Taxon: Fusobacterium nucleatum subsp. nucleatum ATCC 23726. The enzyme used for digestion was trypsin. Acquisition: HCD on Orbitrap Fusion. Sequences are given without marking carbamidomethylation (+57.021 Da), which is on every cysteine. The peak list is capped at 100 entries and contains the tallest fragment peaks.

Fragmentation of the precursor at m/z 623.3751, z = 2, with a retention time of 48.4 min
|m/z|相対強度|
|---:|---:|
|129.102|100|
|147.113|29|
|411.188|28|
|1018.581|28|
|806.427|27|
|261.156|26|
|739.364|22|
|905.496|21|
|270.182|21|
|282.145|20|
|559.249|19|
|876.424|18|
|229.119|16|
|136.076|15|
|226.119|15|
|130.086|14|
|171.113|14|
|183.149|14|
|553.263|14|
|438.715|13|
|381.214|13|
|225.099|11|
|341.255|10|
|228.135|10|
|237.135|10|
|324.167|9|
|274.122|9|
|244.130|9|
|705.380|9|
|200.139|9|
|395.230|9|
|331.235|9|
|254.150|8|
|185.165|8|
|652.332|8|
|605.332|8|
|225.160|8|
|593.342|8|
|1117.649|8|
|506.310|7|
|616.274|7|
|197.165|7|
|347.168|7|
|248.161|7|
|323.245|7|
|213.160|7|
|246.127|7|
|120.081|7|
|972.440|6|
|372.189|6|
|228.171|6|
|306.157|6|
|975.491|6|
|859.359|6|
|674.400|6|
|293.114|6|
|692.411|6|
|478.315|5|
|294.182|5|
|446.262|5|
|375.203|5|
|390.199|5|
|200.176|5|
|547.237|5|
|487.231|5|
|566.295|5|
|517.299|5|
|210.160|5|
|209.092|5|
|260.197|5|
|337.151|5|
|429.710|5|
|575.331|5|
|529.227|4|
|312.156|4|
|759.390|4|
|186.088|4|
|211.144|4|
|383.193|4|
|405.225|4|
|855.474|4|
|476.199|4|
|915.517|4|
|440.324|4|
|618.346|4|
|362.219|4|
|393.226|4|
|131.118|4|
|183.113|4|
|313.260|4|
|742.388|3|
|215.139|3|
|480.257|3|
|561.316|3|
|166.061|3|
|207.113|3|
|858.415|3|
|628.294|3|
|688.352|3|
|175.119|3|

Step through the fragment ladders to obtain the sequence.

Converting the precursor at m/z 623.3751 (2+) to neutral mass gives 1244.736 Da.

Beginning at water plus a proton (19.018), read the y ions from the C-terminus:
y1 147.113: +128.095 = K
y2 260.197: +113.084 = L/I
y3 331.235: +71.038 = A
y4 446.262: +115.027 = D
y5 517.299: +71.037 = A
y6 618.346: +101.047 = T
y7 705.380: +87.034 = S
y8 806.427: +101.047 = T
y9 905.496: +99.069 = V
y10 1018.581: +113.085 = L/I
y11 1117.649: +99.068 = V
Going from the last y ion to the whole peptide (MH+): 128.09 = K

The b series goes from the N-terminus, and its starting value is a proton (1.007):
b2 228.171: +227.164 = a gap (could be K + V, in either order)
b3 341.255: +113.084 = L/I
b4 440.324: +99.069 = V
b ion 915.517: +475.193 = an unread stretch
Between the last b ion and the whole peptide (MH+ - H2O): 312.22 = a mass that would fit R + R

Match: KVIVTSTADAIK, calculated mass 1244.734 Da. The steps do not tell L from I, so the letters chosen there are not shown by the ladders.

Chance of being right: 99%
Fragment ions: 147.113 = y1 | 260.197 = y2 | 331.235 = y3 | 446.262 = y4 | 517.299 = y5 | 618.346 = y6 | 705.380 = y7 | 806.427 = y8 | 905.496 = y9 | 1018.581 = y10 | 1117.649 = y11 | 228.171 = b2 | 341.255 = b3 | 440.324 = b4 | 915.517 = b9 | 129.102 = y1-H2O | 130.086 = y1-NH3 | 688.352 = y7-NH3 | 210.160 = b2-H2O | 211.144 = b2-NH3 | 323.245 = b3-H2O | 200.176 = a2 | 313.260 = a3
Probable co-eluting peptide: IGVVHSVYENK (2+), giving 171.113 = b2 | 261.156 = y2 | 270.182 = b3 | 390.199 = y3 | 506.310 = b5 | 553.263 = y4 | 593.342 = b6 | 652.332 = y5 | 692.411 = b7 | 739.364 = y6 | 855.474 = b8 | 876.424 = y7 | 975.491 = y8